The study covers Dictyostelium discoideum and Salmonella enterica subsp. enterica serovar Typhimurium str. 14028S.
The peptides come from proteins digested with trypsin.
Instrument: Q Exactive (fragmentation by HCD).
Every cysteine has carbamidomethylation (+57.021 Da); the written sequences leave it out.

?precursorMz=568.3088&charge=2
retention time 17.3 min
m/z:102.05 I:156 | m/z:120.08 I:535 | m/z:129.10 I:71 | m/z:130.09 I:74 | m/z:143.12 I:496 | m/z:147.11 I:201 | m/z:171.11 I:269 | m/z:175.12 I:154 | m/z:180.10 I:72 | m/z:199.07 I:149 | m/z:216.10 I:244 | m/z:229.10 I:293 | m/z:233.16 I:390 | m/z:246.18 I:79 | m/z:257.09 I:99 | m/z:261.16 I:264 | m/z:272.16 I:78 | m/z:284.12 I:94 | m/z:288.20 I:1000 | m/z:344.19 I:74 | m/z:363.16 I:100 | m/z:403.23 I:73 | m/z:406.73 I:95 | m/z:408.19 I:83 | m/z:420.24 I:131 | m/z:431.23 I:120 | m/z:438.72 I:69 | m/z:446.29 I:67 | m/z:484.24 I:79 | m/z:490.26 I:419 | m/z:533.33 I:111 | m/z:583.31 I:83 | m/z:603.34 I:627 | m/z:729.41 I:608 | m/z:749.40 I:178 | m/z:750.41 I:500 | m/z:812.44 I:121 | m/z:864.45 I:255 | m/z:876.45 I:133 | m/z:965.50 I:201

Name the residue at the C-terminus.
R (arginine).

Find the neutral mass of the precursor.
By the relation M = (m/z − 1.00728) × 2, M is 1134.603 Da.

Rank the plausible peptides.
GLTNFISDLR [0.99]

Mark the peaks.
175.12,y1
288.20,y2
403.23,y3
490.26,y4
603.34,y5
750.41,y6
864.45,y7
965.50,y8
171.11,b2
272.16,b3
143.12,a2
216.10,int(TN)
233.16,int(FI-CO)
261.16,int(FI)
363.16,int(TNF)
120.08,Imm-F

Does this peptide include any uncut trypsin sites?
No.

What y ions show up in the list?
y1, y2, y3, y4, y5, y6, y7 and y8.

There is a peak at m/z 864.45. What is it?
Identity of m/z 864.45: y7 - the last 7 residues (NFISDLR), charge 1+.

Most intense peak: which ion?
The ion observed at m/z 288.20 is y2. It represents the last 2 residues (LR), charge 1+.